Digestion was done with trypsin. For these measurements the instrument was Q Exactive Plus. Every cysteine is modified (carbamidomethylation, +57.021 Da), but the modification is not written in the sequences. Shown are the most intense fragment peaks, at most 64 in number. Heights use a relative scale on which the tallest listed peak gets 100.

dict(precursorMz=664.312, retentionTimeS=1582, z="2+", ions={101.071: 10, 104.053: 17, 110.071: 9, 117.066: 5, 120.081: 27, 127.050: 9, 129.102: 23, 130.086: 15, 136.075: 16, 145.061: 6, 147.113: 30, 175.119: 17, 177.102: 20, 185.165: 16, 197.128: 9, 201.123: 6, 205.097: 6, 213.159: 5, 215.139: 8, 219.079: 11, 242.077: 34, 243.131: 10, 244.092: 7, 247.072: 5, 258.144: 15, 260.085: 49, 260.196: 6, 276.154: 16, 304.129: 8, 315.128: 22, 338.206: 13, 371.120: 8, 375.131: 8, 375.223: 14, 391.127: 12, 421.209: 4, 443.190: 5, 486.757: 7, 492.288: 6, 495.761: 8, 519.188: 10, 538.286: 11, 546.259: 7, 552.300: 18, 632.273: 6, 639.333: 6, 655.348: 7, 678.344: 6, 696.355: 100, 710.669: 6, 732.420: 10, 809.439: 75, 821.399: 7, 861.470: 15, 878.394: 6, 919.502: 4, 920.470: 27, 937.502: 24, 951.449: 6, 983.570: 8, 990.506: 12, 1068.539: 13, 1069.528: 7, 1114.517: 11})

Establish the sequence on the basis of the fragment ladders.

Taking the precursor at m/z 664.312 with its charge of 2+, we get a neutral mass of 1326.609 Da.

y-ion ladder, read starting at the C-terminus, from H2O plus a proton (19.018):
y1 147.113: +128.095 = K
y2 276.154: +129.041 = E
y3 375.223: +99.069 = V
y4 538.286: +163.063 = Y
y5 639.333: +101.047 = T
y6 696.355: +57.022 = G
y7 809.439: +113.084 = L/I
y8 937.502: +128.063 = Q
y9 1068.539: +131.037 = M
Remaining mass between the last y ion and MH+: 259.08 = a gap, not read here

b series (read from the N-terminus; start 1.007, a proton):
b2 145.061: +144.054 = possibly G + S
b3 260.085: +115.024 = D
b4 391.127: +131.042 = M
b5 519.188: +128.061 = Q
b6 632.273: +113.085 = L/I

These singly charged ions give only part of the sequence: <144.054>DMQLGTYVEK. Read L as L or I.

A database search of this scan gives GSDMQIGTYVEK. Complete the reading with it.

144.054 Da is GS, whose residues add up to 144.053.
Whole peptide: calculated 1326.613 Da, measured 1326.609.

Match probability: 0.99
Peak labels:
696.355  y_6
809.439  y_7
260.085  b_3
242.077  b_3-H2O
147.113  y_1
920.470  y_8-NH3
937.502  y_8
129.102  y_1-H2O
104.053  Imm-M
136.075  Imm-Y
276.154  y_2
130.086  y_1-NH3
258.144  y_2-H2O
375.223  y_3
1068.539  y_9
391.127  b_4
219.079  int(DM-CO)
538.286  y_4
101.071  Imm-Q
519.188  b_5
127.050  b_2-H2O
375.131  int(DMQ)
639.333  y_5
678.344  y_6-H2O
632.273  b_6
145.061  b_2
117.066  a_2
247.072  int(DM)
421.209  int(GTYV)